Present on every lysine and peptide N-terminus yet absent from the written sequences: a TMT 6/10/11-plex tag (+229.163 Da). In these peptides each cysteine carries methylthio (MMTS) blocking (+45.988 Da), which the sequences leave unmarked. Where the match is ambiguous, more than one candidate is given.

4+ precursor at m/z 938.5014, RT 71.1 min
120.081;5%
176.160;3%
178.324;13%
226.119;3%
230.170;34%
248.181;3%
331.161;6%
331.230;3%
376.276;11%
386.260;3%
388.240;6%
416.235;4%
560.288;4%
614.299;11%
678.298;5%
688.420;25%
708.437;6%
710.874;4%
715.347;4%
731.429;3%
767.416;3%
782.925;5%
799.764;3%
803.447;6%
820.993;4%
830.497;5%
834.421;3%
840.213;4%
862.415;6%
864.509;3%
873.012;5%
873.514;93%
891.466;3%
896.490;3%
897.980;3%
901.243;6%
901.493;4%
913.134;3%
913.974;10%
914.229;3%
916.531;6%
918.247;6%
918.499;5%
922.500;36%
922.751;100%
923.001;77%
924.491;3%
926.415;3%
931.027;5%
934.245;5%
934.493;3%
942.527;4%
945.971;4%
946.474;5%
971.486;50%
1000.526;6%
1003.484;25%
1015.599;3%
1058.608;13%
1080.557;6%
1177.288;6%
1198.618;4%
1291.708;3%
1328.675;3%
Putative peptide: GEM(ox)DTFPTFKFDDPKFEVIDKPQS
Conf.: good, 90%
PTMs: oxidation on M3
Explained intensity: 70%
Cleavages seen: 11 of 23
Species: Mus musculus
Measured neutral mass: 3749.976 Da
Labelled peaks:
mz,ion
120.081,imm F
230.170,tag ion
331.161,y3
388.240,a2
416.235,b2
614.299,b4-CH4SO
678.298,b4
688.420,y4
715.347,b5-CH4SO
731.429,internal PKFE
803.447,y5
830.497,internal PKFEV
862.415,b6-CH4SO
864.509,y11-H2O^2
873.514,y11^2
916.531,y6
922.500,prec-CH4SO^4
922.751,prec-CH4SO^4+i
923.001,prec-CH4SO^4+2i
926.415,b6
931.027,y12^2
934.245,prec-NH3^4
934.493,prec-NH3^4+i
942.527,y18^3
945.971,b12^2
946.474,b12^2+i
1003.484,b13^2
1015.599,y7
1291.708,y9

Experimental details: The sample was sourced from Mus musculus. The study asks how the natural compound Corylin delays aging in mice, using proteome, phosphoproteome and lysine acetylome profiling of quadriceps, kidney and liver from male and female mice. Young, aged, and aged Corylin-treated mice are compared, with samples multiplexed by TMT 10-plex labeling alongside a pooled reference channel. These runs are the phosphoproteome part. Sample details: strain: C57BL/6J; material: quadriceps muscle; extract: TiO2 phosphopeptide enrichment (acetyl-lysine flow-through); sex: male; mixed groups: young, aged, aged + Corylin, pooled reference. The protease here was trypsin. Which instrument? Orbitrap Fusion Lumos.